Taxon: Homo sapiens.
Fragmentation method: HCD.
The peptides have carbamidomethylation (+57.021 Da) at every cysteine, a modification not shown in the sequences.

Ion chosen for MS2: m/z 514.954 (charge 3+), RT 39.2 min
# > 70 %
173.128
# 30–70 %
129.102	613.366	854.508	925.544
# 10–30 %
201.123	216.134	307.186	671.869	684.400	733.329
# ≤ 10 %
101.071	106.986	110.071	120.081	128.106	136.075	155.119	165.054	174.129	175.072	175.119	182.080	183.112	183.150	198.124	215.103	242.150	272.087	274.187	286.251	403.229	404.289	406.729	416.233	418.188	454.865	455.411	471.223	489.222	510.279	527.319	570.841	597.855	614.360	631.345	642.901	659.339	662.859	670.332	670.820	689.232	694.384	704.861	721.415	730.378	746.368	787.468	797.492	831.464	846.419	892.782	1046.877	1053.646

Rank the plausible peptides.
TVDSSKAGLAPLEVR, very strong, 99%

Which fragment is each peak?
y_1 175.12; y_2 274.19; y_3 403.23; y_5 613.37; y_5++ 307.19; y_6 684.40; y_7 797.49; y_8 854.51; y_9 925.54; y_10 1053.65; y_10++ 527.32; y_11++ 570.84; y_12++ 614.36; y_13++ 671.87; b_2 201.12; b_8 746.37; y_13-H2O++ 662.86; b_2-H2O 183.11; a_2 173.13; internal SS 175.07; internal SK-H2O 198.12; internal VD 215.10; internal SK 216.13; internal AGL 242.15